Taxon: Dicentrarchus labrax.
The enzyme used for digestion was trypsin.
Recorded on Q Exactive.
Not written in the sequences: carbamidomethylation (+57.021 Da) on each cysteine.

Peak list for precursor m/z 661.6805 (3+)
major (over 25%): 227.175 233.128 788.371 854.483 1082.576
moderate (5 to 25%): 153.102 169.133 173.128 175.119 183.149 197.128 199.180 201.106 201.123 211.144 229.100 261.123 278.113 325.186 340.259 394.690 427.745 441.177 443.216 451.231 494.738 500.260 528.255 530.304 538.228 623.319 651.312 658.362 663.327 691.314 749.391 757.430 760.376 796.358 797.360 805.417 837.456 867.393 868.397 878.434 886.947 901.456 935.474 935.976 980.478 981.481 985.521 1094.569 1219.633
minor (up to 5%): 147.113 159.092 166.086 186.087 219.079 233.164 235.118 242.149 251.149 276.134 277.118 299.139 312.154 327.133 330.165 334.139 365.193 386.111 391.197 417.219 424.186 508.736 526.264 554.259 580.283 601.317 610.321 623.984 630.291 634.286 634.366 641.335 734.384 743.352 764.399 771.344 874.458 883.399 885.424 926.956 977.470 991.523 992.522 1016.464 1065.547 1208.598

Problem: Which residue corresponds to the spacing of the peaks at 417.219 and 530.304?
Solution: The spacing of 113.085 matches leucine or isoleucine (L/I), whose residue mass is 113.084.

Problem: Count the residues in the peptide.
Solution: Its length is 16 residues.

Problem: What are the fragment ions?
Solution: 854.483 y7; 1082.576 y9; 233.128 int(PY-CO); 788.371 int(PYYNIH); 658.362 y5; 651.312 b5; 981.481 b8-NH3; 1219.633 y10; 261.123 int(PY); 175.119 y1; 538.228 int(PYYN); 886.947 y14^2; 201.106 int(PM-CO); 441.177 int(YYN); 878.434 y14-NH3^2; 427.745 y7^2; 985.521 y8; 805.417 y13^2; 183.149 a2; 757.430 y6; 623.319 a5; 169.133 int(PV-CO); 528.255 int(YNIH); 530.304 y4; 935.976 y15^2 iso1; 229.100 int(PM); 278.113 int(YN); 901.456 b7; 197.128 int(PV); 837.456 y7-NH3; 935.474 y15^2; 211.144 b2; 451.231 b7^2; 325.186 int(PVQ); 417.219 y3; 251.149 int(IH); 299.139 int(YY-CO); 235.118 int(HP); 365.193 int(NIH); 641.335 y5-NH3; 610.321 y10^2; 764.399 b6; 424.186 int(PYY); 634.286 b5-NH3; 327.133 int(YY); 554.259 int(YYNI); 623.984 y15^3; 1065.547 y9-NH3; 391.197 int(YNI); 242.149 int(QL); 1208.598 b10-H2O; 926.956 y15-NH3^2

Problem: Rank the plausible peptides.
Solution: IPYYNIHPMPVQLNQR [firm, 99%]
Likely also present: ISEIEDGAFLAR (2+), giving 201.123 b2; 330.165 b3; 634.366 y6; 749.391 y7; 991.523 y9